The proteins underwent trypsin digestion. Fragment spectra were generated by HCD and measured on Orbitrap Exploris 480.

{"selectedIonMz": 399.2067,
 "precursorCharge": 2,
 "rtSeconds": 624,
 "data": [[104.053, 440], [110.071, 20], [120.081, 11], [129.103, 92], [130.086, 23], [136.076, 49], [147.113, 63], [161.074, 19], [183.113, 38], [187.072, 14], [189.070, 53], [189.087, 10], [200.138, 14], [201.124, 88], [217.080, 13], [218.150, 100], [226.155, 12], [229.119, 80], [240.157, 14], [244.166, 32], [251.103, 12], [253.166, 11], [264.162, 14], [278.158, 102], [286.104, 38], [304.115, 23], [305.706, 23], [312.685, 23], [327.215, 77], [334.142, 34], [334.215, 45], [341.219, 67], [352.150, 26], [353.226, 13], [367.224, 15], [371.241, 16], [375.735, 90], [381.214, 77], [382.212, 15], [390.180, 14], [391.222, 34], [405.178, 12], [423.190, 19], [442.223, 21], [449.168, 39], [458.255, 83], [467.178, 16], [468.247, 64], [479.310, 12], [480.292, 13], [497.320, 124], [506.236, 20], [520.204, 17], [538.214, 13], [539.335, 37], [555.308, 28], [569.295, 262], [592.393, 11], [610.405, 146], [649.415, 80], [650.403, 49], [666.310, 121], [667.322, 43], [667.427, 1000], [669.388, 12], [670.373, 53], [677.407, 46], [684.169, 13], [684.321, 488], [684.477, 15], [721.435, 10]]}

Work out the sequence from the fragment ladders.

In neutral form, the 2+ precursor at m/z 399.2067 has a mass of 796.399 Da.

The y series is read from the C-terminus and starts from water plus a proton (19.018):
y1 147.113: +128.095 = K
y2 218.150: +71.037 = A
y3 381.214: +163.064 = Y
y4 468.247: +87.033 = S
y5 569.295: +101.048 = T
y6 684.321: +115.026 = D
Beyond the last y ion, up to the whole peptide (MH+): 113.09 = L/I

Peptide: IDTSYAK | calculated mass: 796.397 Da. These steps cannot tell L from I.

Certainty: 0.99
Fragment assignments: y1-18 at 129.103, y1-17 at 130.086, imm Y at 136.076, y1 at 147.113, y2-18 at 200.138, a2 at 201.124, y2 at 218.150, b2 at 229.119, internal DTS-18 at 286.104, internal DTS at 304.115, internal TSY-18 at 334.142, internal TSY at 352.150, y3 at 381.214, internal TSYA at 423.190, internal DTSY at 467.178, y4 at 468.247, y5 at 569.295, y6-18 at 666.310, y6 at 684.321
Another precursor seems to contribute: MGIRPPK, charge 2, m/z 399.74; its peaks: b2 at 189.070, y2 at 244.166, y3 at 341.219, b4 at 458.255, y4 at 497.320, b5 at 555.308, y5 at 610.405, y6 at 667.427